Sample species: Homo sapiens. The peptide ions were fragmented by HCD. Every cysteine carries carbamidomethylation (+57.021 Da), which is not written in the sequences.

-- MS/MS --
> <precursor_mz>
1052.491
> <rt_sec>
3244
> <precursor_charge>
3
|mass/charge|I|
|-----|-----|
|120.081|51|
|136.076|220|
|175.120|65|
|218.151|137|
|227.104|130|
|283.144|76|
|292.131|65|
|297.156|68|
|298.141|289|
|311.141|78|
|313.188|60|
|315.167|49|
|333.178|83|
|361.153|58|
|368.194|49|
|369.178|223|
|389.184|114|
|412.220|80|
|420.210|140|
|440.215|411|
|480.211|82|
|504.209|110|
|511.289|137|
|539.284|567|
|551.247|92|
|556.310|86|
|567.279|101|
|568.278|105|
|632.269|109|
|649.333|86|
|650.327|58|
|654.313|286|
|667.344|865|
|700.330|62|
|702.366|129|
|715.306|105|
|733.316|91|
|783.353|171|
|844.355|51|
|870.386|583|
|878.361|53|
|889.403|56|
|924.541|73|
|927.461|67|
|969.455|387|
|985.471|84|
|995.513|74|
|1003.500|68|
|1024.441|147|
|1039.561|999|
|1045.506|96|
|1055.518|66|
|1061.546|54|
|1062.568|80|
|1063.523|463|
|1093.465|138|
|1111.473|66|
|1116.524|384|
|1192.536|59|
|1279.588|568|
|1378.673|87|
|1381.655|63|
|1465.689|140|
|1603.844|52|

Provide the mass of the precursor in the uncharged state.
3154.451 Da = 3 × (m/z − 1.00728).

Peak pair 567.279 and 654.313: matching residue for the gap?
The two peaks differ by 87.034; this matches serine (S), residue mass 87.032.

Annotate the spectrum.
218.151: y2
333.178: y3
420.210: y4
567.279: y5
654.313: y6
783.353: y7
870.386: y8
969.455: y9
1116.524: y10
1279.588: y11
1465.689: y13
227.104: b2
298.141: b3
369.178: b4
440.215: b5
539.284: b6
667.344: b7
927.461: b9
1055.518: b10
315.167: y3-H2O
649.333: b7-H2O
412.220: a5
511.289: a6
283.144: YF-CO internal
292.131: YQ internal
311.141: YF internal
313.188: AAAV internal
389.184: QPY internal
480.211: TYQS internal
504.209: PYQD internal
632.269: PYQDQ internal
733.316: PYQDQT internal
120.081: immonium F
136.076: immonium Y

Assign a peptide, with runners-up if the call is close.
PEAAAVQPYQDQTYQSVYFVSESFSDAK
Confidence: 0.99

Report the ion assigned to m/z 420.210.
You are looking at y4 at m/z 420.210, which corresponds to the last 4 residues (SDAK), charge 1+.

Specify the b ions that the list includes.
b2, b3, b4, b5, b6, b7, b9 and b10.